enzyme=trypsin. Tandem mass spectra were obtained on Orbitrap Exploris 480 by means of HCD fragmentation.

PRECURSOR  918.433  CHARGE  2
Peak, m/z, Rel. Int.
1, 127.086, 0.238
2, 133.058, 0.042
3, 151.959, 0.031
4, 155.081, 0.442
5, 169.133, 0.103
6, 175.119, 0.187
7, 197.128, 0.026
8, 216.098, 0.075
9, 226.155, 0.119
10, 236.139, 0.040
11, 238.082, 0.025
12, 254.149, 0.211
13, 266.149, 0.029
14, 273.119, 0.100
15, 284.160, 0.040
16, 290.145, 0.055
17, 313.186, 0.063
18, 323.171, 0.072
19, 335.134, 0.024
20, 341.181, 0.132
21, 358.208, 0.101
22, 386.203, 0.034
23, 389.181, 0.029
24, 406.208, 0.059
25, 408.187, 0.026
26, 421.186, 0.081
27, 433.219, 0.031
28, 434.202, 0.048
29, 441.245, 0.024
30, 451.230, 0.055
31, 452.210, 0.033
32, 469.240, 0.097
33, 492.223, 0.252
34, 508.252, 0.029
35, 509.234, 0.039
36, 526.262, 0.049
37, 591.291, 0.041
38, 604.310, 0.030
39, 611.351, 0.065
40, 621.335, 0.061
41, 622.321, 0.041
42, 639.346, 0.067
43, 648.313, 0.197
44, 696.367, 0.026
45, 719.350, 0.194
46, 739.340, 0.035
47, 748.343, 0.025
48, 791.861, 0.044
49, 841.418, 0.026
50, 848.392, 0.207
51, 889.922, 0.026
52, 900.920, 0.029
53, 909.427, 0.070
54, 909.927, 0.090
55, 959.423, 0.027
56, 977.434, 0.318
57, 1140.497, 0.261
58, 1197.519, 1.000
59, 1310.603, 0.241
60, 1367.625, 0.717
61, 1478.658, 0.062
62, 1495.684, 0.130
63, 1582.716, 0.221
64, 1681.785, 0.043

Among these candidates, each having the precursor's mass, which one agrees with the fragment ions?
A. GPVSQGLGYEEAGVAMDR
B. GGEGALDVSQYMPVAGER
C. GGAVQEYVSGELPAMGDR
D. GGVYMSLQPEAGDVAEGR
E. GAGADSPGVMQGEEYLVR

The answer is A. How many b and y ions does each candidate match? 26 for A, 2 for B, 3 for C, 3 for D and 2 for E.

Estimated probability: 99%
Fragment assignments: 127.086 a2, 155.081 b2, 169.133 internal PV-CO, 175.119 y1, 197.128 internal PV, 216.098 internal SQ, 226.155 a3, 236.139 b3-H2O, 254.149 b3, 266.149 internal PVS-H2O, 273.119 y2-NH3, 284.160 internal PVS, 290.145 y2, 313.186 a4, 323.171 b4-H2O, 341.181 b4, 386.203 internal SQGL, 421.186 y3, 441.245 a5, 451.230 b5-H2O, 452.210 b5-NH3, 469.240 b5, 492.223 y4, 508.252 b6-H2O, 509.234 b6-NH3, 526.262 b6, 591.291 y5, 611.351 a7, 621.335 b7-H2O, 622.321 b7-NH3, 639.346 b7, 648.313 y6, 696.367 b8, 719.350 y7, 739.340 y14-H2O++, 748.343 y14++, 791.861 y15++, 841.418 b9-H2O, 848.392 y8, 889.922 y17++, 909.427 parent-H2O++, 909.927 parent-NH3++, 959.423 y9-H2O, 977.434 y9, 1140.497 y10, 1197.519 y11, 1310.603 y12, 1367.625 y13, 1478.658 y14-NH3, 1495.684 y14, 1582.716 y15, 1681.785 y16